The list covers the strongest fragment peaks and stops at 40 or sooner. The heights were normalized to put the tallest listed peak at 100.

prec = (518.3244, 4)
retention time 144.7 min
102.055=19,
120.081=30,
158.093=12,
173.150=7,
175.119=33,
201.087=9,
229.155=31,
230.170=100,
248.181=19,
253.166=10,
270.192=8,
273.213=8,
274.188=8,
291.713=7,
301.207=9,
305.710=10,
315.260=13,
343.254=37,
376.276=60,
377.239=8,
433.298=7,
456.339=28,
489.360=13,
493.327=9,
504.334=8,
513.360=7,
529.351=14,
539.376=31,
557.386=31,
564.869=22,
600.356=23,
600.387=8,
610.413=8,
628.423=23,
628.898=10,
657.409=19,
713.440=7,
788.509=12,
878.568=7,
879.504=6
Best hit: (tmt)-LLTAEGGAAIRPTTIK(tmt)
Estimated probability: 99%
Runners-up: -
Modifications: a TMT 6/10/11-plex tag on the N-terminus and a TMT 6/10/11-plex tag on K16 | Precursor error: +3.4 ppm | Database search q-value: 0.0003 | Protein: Uncharacterized protein (EMIHUDRAFT_440893, R1FQN2) | Residues: 711-726 | Organism: Emiliania huxleyi
Explained peaks:
102.055=19 [immonium E],
120.081=30 [?],
158.093=12 [?],
173.150=7 [?],
175.119=33 [?],
201.087=9 [AE internal],
229.155=31 [?],
230.170=100 [tag ion],
248.181=19 [?],
253.166=10 [?],
270.192=8 [IR internal],
273.213=8 [?],
274.188=8 [?],
291.713=7 [?],
301.207=9 [?],
305.710=10 [?],
315.260=13 [a1],
343.254=37 [b1],
376.276=60 [y1],
377.239=8 [?],
433.298=7 [?],
456.339=28 [b2],
489.360=13 [y2],
493.327=9 [?],
504.334=8 [?],
513.360=7 [?],
529.351=14 [y7 2+],
539.376=31 [b3-H2O],
557.386=31 [b3],
564.869=22 [y8 2+],
600.356=23 [?],
600.387=8 [y9 2+],
610.413=8 [b4-H2O],
628.423=23 [b4],
628.898=10 [y10 2+],
657.409=19 [y11 2+],
713.440=7 [?],
788.509=12 [y5],
878.568=7 [?],
879.504=6 [?]

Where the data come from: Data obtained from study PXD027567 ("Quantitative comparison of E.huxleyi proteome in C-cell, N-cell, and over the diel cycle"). The sample under study is from Emiliania huxleyi. The peptides come from proteins digested with trypsin. Instrument = Q Exactive HF; fragmentation = HCD.